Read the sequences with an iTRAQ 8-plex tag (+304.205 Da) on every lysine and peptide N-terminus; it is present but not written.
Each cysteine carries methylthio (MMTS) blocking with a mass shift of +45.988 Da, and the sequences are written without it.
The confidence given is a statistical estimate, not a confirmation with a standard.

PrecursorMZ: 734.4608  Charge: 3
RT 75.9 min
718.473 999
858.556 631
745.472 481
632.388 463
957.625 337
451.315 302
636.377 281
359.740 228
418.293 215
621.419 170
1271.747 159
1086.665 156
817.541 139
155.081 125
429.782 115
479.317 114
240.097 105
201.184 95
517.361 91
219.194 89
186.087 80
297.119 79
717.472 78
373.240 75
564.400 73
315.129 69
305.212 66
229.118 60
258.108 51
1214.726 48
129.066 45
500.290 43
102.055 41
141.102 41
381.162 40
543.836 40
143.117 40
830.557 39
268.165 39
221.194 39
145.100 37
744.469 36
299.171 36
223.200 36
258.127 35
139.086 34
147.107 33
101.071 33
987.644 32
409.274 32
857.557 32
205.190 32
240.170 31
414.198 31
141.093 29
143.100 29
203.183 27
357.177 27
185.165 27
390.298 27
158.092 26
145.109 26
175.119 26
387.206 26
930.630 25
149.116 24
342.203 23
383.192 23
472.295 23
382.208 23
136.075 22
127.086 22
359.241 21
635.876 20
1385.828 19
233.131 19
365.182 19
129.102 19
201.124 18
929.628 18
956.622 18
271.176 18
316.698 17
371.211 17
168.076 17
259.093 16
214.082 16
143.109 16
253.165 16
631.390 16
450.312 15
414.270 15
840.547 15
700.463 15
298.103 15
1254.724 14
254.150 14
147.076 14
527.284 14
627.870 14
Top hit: IVDILVEQGIVPGIK [high]
Mods: only the fixed ones | Chemical formula: C88[13C]14H177N23[15N]2O27 | Calculated mass: 2200.3656 Da | Precursor mass error: -2.3 ppm | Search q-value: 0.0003 | Residues whose order the peaks leave open: none
Peak assignments:
101.071 immonium Q
102.055 immonium E
127.086 PG-CO internal
155.081 PG internal
158.092 QG-CO internal
186.087 QG internal
201.124 DI-CO internal
229.118 DI internal
240.097 EQ-H2O internal
254.150 VPG internal
258.108 EQ internal
268.165 PGI internal
297.119 EQG-H2O internal
299.171 QGI internal
305.212 intact tag
315.129 EQG internal
342.203 DIL internal
357.177 VEQ internal
359.740 y4++
390.298 a1
409.274 y5++
414.198 VEQG internal
418.293 b1
451.315 y1
517.361 b2
564.400 y2
621.419 y3
632.388 b3
700.463 y4-H2O
718.473 y4
745.472 b4
817.541 y5
830.557 a5
840.547 b5-H2O
858.556 b5
929.628 a6
930.630 y6
957.625 b6
987.644 y7
1086.665 b7
1214.726 b8
1254.724 b9-NH3
1271.747 b9

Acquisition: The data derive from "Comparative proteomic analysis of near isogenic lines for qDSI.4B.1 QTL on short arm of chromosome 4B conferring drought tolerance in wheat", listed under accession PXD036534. The sample was taken from Triticum aestivum. The sample: strain: near-isogenic line pair qDSI.4B.1-8; material: flag leaf; time: 7 days after anthesis; fraction: 8. Proteolysis was carried out with trypsin. Which instrument? Q Exactive HF.